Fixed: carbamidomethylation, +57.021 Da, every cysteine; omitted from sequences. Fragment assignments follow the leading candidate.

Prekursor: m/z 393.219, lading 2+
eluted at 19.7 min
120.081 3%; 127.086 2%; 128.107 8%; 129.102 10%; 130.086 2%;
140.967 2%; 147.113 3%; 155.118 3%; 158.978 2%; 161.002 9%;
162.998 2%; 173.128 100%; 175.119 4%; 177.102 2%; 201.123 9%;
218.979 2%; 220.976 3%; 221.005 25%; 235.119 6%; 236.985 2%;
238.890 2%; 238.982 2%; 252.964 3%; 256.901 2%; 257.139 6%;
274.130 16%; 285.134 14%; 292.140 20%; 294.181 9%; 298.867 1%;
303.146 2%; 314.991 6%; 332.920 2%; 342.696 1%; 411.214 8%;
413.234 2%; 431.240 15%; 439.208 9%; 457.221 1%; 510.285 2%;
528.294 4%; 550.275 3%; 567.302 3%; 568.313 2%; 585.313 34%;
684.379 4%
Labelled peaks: 147.113 y1; 294.181 y2; 431.240 y3; 528.294 y4; 585.313 y5; 684.379 y6; 342.696 y6 2+; 201.123 b2; 129.102 y1-H2O; 130.086 y1-NH3; 510.285 y4-H2O; 173.128 a2; 235.119 int. PH; 257.139 int. HF-CO; 285.134 int. HF; 292.140 int. GPH; 439.208 int. GPHF; 120.081 F immonium
Call: TVGPHFK - firm
Mods: none | Calculated monoisotopic mass: 784.4232 Da | Matched intensity: 68% | Bond coverage: 6 of 6 | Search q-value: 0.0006 | Precursor neutral mass: 784.423 Da | Order taken from the database: none

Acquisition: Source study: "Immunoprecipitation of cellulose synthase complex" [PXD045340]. Material from Arabidopsis thaliana was analysed. The study looks for proteins that interact with the cellulose synthase complex in Arabidopsis. It uses GFP-Trap co-immunoprecipitation from seedlings expressing YFP-CESA6 as bait, with a plasma membrane marker, LTi6b-GFP, as the control, followed by LC-MS/MS. Experimental condition: material: seedlings; genotype: expressing LTi6b-GFP; treatment: control bait LTi6b-GFP; time: 10 days old; extract: GFP-Trap immunoprecipitation, on-bead trypsin digest. Protease for the digest: trypsin. MS instrument: Q Exactive | fragmentation: HCD.